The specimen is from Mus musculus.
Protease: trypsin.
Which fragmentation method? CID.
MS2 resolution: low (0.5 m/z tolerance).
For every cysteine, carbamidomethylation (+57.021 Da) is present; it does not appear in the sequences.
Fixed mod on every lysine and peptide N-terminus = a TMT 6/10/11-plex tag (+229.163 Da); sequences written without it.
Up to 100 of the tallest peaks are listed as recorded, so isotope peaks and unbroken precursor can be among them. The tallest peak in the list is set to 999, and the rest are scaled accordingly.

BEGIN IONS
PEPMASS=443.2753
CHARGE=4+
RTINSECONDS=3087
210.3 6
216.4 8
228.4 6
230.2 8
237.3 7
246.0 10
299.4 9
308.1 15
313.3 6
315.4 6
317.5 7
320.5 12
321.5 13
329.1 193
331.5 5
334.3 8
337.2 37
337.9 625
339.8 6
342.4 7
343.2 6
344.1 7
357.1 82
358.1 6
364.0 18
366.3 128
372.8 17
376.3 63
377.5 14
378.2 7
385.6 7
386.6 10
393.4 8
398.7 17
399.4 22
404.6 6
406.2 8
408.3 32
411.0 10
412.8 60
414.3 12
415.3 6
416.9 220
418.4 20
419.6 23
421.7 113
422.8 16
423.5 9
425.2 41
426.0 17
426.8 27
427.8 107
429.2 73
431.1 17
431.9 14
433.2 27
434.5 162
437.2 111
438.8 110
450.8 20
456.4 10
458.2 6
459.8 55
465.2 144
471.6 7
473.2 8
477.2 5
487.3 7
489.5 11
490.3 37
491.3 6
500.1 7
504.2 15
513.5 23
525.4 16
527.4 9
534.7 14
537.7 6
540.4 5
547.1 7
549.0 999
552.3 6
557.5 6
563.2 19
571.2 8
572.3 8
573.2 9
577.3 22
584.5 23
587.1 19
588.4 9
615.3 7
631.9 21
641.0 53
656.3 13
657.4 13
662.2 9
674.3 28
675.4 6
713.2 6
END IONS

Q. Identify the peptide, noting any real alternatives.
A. IVVHLHPAPSNK
Certainty: 0.95

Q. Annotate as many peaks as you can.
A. y1 +K = 376.3; y3 +SN = 577.3; y4 +P = 674.3; y4^2 = 337.9; y6^2 +PA = 421.7; b6^2 = 465.2; b8^2 +PA = 549.0; b8^3 = 366.3; b10^2 +PS = 641.0; b10^3 = 427.8; prec-18^4 = 438.8; y1+i = 377.5; y4+i = 675.4

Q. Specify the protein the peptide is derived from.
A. Vacuolar protein-sorting-associated protein 36 (Vps36, Q91XD6), residues 82 to 93.

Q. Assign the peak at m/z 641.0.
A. The identity of the m/z 641.0 peak is b10^2: the first 10 residues (IVVHLHPAPS), charge 2+.

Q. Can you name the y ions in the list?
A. y1, y3, y4 and y6.